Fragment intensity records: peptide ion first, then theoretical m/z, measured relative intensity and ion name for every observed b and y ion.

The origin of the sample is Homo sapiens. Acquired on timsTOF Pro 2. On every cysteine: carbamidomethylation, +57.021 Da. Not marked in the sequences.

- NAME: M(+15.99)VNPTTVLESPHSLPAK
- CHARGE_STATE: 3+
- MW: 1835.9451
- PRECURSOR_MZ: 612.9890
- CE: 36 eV
|| m/z || Rel. Int. || annotation ||
|| 315.203 || 1.00 || y3+ ||
|| 749.430 || 0.88 || y7+ ||
|| 247.111 || 0.82 || b2+ ||
|| 652.378 || 0.71 || y6+ ||
|| 539.798 || 0.64 || y10++ ||
|| 639.856 || 0.62 || y12++ ||
|| 418.735 || 0.60 || y8++ ||
|| 1001.497 || 0.60 || b9+ ||
|| 559.254 || 0.59 || b5+ ||
|| 759.371 || 0.56 || b7+ ||
|| 660.302 || 0.50 || b6+ ||
|| 690.380 || 0.46 || y13++ ||
|| 1078.589 || 0.43 || y10+ ||
|| 845.462 || 0.40 || y16++ ||
|| 836.462 || 0.37 || y8+ ||
|| 1177.658 || 0.37 || y11+ ||
|| 361.154 || 0.33 || b3+ ||
|| 965.505 || 0.07 || y9+ ||

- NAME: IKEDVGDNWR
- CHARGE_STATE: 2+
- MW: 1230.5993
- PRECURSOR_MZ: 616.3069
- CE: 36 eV
|| m/z || Rel. Int. || annotation ||
|| 371.229 || 1.00 || b3+ ||
|| 990.428 || 0.88 || y8+ ||
|| 647.290 || 0.86 || y5+ ||
|| 585.324 || 0.69 || b5+ ||
|| 486.256 || 0.67 || b4+ ||
|| 475.241 || 0.52 || y3+ ||
|| 590.268 || 0.45 || y4+ ||
|| 861.385 || 0.45 || y7+ ||
|| 746.358 || 0.31 || y6+ ||
|| 1118.522 || 0.25 || y9+ ||

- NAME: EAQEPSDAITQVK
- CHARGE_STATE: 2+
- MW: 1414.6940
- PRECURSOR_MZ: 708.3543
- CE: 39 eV
|| m/z || Rel. Int. || annotation ||
|| 246.181 || 1.00 || y2+ ||
|| 458.188 || 0.62 || b4+ ||
|| 1087.563 || 0.58 || y10+ ||
|| 861.468 || 0.46 || y8+ ||
|| 958.520 || 0.41 || y9+ ||